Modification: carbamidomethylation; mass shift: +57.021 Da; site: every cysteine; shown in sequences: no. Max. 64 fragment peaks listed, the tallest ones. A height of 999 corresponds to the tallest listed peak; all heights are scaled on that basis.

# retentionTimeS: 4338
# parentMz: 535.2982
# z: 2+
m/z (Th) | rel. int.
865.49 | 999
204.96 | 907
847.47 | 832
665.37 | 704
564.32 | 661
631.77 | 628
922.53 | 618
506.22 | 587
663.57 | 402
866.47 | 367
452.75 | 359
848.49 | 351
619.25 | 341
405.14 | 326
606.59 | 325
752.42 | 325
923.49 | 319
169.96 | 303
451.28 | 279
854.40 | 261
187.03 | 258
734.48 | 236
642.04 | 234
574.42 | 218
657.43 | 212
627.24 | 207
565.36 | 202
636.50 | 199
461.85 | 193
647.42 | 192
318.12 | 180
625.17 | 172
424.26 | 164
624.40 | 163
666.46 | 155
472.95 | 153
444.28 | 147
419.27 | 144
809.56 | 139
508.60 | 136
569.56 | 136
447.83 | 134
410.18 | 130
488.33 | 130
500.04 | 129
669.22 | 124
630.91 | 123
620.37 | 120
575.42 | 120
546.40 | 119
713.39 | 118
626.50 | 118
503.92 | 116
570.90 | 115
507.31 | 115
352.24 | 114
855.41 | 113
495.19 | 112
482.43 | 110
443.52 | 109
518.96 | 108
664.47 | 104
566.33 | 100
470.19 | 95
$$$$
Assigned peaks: 204.96 -> y2+ +GE, 318.12 -> y3+ +L, 405.14 -> y4+ +S, 506.22 -> y5+ +T, 619.25 -> y6+ +L, 855.41 -> y8+ +HV, 352.24 -> b3+ +LTH, 451.28 -> b4+ +V, 564.32 -> b5+ +L, 665.37 -> b6+ +T, 752.42 -> b7+ +S, 865.49 -> b8+ +L, 922.53 -> b9+ +G, 546.40 -> b5-H2O+, 647.42 -> b6-H2O+, 734.48 -> b7-H2O+, 847.47 -> b8-H2O+, 187.03 -> a2+ or y2-H2O+, 507.31 -> y5+ M+1, 565.36 -> b5+ M+1, 620.37 -> y6+ M+1, 666.46 -> b6+ M+1, 848.49 -> b8-H2O+ M+1, 866.47 -> b8+ M+1, 923.49 -> b9+ M+1
Call: LTHVLTSLGE
Estimated probability: 99%
Calculated monoisotopic mass: 1068.5815 Da
Bonds covered: 8 of 9
Taxon: Schizosaccharomyces pombe
Measured neutral mass: 1068.582 Da
Residues whose order the peaks leave open: L1-T2

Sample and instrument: The sample was sourced from Schizosaccharomyces pombe OY26. Recorded for this sample: strain: oy26; material: whole cell lysate; extract: in-gel digest with GluC. Cleavage enzyme: Glu-C. The fragmentation method was CID, and the measurements were made on LTQ Orbitrap Elite. Low-resolution MS/MS; allow 0.5 m/z on fragment masses.